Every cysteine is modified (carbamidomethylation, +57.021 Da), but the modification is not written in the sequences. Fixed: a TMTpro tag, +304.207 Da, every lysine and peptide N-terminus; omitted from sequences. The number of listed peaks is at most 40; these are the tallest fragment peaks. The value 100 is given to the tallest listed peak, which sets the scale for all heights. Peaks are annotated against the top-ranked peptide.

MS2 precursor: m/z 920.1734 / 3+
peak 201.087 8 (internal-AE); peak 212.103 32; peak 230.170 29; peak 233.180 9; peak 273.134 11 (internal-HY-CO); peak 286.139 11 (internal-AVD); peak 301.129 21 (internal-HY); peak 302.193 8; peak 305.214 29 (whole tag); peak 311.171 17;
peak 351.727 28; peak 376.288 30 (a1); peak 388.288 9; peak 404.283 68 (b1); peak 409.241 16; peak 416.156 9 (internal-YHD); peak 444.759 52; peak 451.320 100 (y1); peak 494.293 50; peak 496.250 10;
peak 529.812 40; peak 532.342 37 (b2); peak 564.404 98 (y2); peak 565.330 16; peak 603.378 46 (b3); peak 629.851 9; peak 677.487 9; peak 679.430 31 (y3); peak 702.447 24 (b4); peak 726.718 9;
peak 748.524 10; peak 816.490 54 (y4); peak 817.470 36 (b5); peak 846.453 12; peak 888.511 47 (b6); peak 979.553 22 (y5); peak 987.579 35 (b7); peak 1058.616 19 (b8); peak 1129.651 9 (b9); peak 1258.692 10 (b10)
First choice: VQAVDAVAAELAAEHYHDIK
ID confidence: 99%
Mods: only the fixed ones | Error: +1.3 ppm | Intensity explained: 67% | Protein match: Spectrin beta chain, non-erythrocytic 2 (Sptbn2, Q9QWN8) | Organism: Rattus norvegicus | Order not fixed by the main ion series: L11-H15

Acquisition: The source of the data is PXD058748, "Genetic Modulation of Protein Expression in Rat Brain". Source species: Rattus norvegicus. The sample: material: whole brain. Peptides were produced with trypsin as the protease. Instrument: Orbitrap Fusion; fragmentation: HCD.